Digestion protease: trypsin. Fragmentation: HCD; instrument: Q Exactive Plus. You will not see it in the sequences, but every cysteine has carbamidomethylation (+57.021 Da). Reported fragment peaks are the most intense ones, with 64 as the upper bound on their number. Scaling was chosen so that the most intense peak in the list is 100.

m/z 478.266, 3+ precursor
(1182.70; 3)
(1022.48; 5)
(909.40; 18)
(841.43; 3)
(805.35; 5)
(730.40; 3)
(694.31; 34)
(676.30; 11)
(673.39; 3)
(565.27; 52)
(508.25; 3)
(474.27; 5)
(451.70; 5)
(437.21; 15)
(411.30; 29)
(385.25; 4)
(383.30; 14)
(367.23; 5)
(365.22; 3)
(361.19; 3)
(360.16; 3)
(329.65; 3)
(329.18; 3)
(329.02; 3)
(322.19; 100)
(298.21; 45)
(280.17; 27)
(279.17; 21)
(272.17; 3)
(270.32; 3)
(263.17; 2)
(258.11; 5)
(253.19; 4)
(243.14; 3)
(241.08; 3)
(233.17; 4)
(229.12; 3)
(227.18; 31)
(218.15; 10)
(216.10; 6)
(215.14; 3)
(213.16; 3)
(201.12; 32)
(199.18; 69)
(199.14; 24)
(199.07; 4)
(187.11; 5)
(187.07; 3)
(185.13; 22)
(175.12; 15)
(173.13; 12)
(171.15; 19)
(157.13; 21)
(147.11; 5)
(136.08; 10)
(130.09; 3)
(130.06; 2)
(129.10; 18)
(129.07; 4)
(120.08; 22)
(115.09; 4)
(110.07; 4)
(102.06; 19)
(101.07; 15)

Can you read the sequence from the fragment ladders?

The precursor at m/z 478.266 with charge 3+ has a neutral mass of 1431.776 Da.

y series, read from the C-terminus, beginning at water plus a proton (19.018):
y1 175.12: +156.10 = R
y2 322.19: +147.07 = F
y3 437.21: +115.02 = D
y4 508.25: +71.04 = A
y5 565.27: +57.02 = G
y6 694.31: +129.04 = E
y8 909.40: +215.09 = tentatively N + T, or Q + S, order unknown
y9 1022.48: +113.08 = L/I
Interval from the last y ion to the full peptide (MH+): 410.30 = a gap that this step does not resolve

From the N-terminus, the b series, with one proton (1.007) as its origin:
b2 227.18: +226.17 = a gap consistent with L/I + L/I
b3 298.21: +71.03 = A
b4 411.30: +113.09 = L/I

What the steps support is {226.17}ALL{215.09}EGADFR; they leave the rest open. Mass does not tell L from I, so L stands for either.

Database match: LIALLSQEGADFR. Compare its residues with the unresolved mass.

226.17 Da is LI, whose residues add up to 226.168.
215.09 Da is SQ, whose residues add up to 215.091.
Calculated mass 1431.772 Da; observed 1431.776 Da.

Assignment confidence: almost certain, 99%
Peak identities:
m/z 175.12: y1
m/z 322.19: y2
m/z 437.21: y3
m/z 508.25: y4
m/z 565.27: y5
m/z 694.31: y6
m/z 909.40: y8
m/z 1022.48: y9
m/z 227.18: b2
m/z 298.21: b3
m/z 411.30: b4
m/z 676.30: y6-18
m/z 805.35: y7-17
m/z 199.18: a2
m/z 383.30: a4
m/z 129.07: int(GA)
m/z 157.13: int(IA-28)
m/z 173.13: int(LS-28)
m/z 185.13: int(IA)
m/z 187.07: int(EG)
m/z 201.12: int(LS)
m/z 216.10: int(SQ)
m/z 258.11: int(QE)
m/z 329.18: int(LSQ)
m/z 385.25: int(ALLS)
m/z 101.07: Imm-Q
m/z 102.06: Imm-E
m/z 120.08: Imm-F